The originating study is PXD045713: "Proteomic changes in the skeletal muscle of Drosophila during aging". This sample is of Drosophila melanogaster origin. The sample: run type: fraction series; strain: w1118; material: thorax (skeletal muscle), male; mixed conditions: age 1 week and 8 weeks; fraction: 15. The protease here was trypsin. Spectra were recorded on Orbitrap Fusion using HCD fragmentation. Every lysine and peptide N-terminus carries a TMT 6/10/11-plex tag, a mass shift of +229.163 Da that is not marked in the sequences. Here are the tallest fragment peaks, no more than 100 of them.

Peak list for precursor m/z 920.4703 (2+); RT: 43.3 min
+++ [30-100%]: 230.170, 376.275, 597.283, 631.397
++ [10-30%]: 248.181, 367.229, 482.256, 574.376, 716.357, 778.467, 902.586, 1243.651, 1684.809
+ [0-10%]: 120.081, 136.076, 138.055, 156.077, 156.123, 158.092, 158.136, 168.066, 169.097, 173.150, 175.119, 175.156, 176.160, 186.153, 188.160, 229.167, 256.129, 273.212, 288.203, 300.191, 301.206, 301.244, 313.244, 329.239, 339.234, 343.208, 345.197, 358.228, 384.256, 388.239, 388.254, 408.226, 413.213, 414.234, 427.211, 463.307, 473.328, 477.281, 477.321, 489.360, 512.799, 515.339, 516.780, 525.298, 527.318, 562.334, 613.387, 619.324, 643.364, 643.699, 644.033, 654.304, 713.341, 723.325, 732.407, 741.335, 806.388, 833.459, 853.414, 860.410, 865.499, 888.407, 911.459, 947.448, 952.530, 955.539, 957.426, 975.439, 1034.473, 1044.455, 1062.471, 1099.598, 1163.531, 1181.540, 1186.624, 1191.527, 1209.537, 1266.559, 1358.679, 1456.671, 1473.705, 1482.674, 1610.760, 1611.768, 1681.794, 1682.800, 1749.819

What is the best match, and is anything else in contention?
HDDGSFSSFGPTK
Reliability: firm, 99%

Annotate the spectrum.
immonium F (120.08), tag ion (230.17), internal GPT (256.13), a_1 (339.23), b_1 (367.23), y_1 (376.28), y_2 (477.32), b_2 (482.26), y_3 (574.38), b_3 (597.28), y_4-H2O (613.39), y_4 (631.40), b_4 (654.30), a_5 (713.34), b_5-H2O (723.33), b_5 (741.34), y_5 (778.47), a_6 (860.41), y_6 (865.50), b_6 (888.41), prec-H2O^2 (911.46), a_7 (947.45), y_7 (952.53), b_7-H2O (957.43), b_7 (975.44), a_8 (1034.47), b_8-H2O (1044.46), b_8 (1062.47), y_8 (1099.60), a_9 (1181.54), y_9 (1186.62), b_9-H2O (1191.53), b_9 (1209.54), y_10 (1243.65), b_10 (1266.56), y_11 (1358.68), y_12-NH3 (1456.67), y_12 (1473.71)

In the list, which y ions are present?
y1, y2, y3, y4, y5, y6, y7, y8, y9, y10, y11 and y12.

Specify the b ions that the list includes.
b1, b2, b3, b4, b5, b6, b7, b8, b9 and b10.

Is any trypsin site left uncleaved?
Missed sites: 0.

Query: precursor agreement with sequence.
Theoretical m/z = 920.4675, thus error = +3.0 ppm.